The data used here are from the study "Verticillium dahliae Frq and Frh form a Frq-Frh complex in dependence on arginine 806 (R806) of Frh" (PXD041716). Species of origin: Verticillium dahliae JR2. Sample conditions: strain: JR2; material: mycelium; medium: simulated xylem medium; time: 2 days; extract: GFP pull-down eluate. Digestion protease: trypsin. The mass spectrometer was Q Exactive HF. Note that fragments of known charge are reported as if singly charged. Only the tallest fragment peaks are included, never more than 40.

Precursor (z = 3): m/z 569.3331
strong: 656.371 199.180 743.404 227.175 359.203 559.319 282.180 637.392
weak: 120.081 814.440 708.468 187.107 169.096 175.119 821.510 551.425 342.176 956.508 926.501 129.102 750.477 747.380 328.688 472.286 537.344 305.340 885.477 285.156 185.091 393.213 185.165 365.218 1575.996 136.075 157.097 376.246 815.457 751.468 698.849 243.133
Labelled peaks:
y1 +R: 175.12
y3 +PS: 359.20
y4 +L: 472.29
y5 +S: 559.32
y6 +P: 656.37
y6++: 328.69
y7 +S: 743.40
y8 +A: 814.44
y9 +A: 885.48
y10 +A: 956.51
b2 +LL: 227.18
b6: 637.39
b7 +L: 750.48
b8 +A: 821.51
y3-NH3: 342.18
a2: 199.18
SP-CO internal: 157.10
PA internal: 169.10
SP internal: 185.09
LE internal: 243.13
PAL internal: 282.18
Top hit: LLEPALLAAASPSLPSR (confidence 0.99)
Mods: none; Monoisotopic mass: 1704.9774 Da; Precursor error: +0.0 ppm; Explained intensity: 74%; Bonds covered: 11 of 16; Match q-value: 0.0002; Order not fixed by the main ion series: E3-L6, P15-S16